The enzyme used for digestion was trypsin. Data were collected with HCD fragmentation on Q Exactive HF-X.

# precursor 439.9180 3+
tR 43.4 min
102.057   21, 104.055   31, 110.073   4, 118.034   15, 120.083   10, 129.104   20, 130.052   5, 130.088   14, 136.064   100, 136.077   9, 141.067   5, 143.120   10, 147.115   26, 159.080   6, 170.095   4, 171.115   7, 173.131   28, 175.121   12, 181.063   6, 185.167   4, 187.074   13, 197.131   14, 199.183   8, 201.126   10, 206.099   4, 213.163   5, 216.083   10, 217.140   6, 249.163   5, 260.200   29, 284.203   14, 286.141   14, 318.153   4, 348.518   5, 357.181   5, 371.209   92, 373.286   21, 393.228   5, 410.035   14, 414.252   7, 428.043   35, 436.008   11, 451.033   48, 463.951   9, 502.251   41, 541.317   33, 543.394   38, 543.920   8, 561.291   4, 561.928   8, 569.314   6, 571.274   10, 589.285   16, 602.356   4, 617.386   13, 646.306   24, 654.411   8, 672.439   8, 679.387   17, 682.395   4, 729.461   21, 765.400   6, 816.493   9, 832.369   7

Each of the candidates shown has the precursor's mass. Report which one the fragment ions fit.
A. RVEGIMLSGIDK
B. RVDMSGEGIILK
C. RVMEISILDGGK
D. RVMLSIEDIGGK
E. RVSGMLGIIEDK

B fits best. b and y ions matched: 1 for A, 12 for B, 2 for C, 1 for D and 1 for E.

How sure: 99%
Fragment matches: 102.057: imm. E, 104.055: imm. M, 120.083: b2-NH3²⁺, 129.104: y1-H2O, 130.088: y1-NH3, 143.120: internal GI-CO, 147.115: y1, 159.080: internal GE-CO, 171.115: internal GI, 187.074: internal GE, 260.200: y2, 284.203: internal GII, 286.141: b5-H2O²⁺, 357.181: internal GEGI, 371.209: b3, 373.286: y3, 502.251: b4, 543.394: y5, 561.291: a5, 571.274: b5-H2O, 589.285: b5, 646.306: b6, 672.439: y6, 729.461: y7, 816.493: y8, 832.369: b8